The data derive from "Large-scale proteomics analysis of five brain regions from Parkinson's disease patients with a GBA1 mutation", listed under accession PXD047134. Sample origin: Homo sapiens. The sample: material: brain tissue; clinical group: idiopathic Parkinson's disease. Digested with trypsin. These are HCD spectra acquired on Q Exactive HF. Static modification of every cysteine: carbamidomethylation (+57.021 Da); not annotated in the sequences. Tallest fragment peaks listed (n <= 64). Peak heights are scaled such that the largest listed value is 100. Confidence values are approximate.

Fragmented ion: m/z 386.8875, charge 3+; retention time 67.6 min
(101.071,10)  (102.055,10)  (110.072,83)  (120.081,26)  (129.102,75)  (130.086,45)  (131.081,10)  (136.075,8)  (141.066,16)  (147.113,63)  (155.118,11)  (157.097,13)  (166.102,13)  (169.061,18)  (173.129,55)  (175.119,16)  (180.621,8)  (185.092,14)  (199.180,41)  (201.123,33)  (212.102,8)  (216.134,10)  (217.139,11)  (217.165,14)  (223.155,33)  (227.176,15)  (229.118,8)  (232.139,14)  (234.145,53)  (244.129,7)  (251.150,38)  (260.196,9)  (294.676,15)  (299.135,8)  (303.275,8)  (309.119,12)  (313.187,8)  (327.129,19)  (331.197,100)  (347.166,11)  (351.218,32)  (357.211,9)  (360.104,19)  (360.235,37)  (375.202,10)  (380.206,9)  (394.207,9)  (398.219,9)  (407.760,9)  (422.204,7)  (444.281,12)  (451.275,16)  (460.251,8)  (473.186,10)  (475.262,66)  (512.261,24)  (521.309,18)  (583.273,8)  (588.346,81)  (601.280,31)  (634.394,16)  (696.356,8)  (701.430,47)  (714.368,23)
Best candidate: EGASILLDGRK
Confidence: 99%
Mods: none; Calculated monoisotopic mass: 1157.6404 Da; Precursor mass error: +0.2 ppm; Bond coverage: 7 of 10; Residues whose order the peaks leave open: E1-A3, G9-R10
Assigned peaks: y5 at 588.346; y1-H2O at 129.102; y4 at 475.262; y1 at 147.113; y6 at 701.430; y1-NH3 at 130.086; y3 at 360.235; y6^2+ at 351.218; b4-H2O at 327.129; b2-H2O at 169.061; y8^2+ at 451.275; y5^2+ at 294.676; a1 at 102.055; y7^2+ at 407.760; y3^2+ at 180.621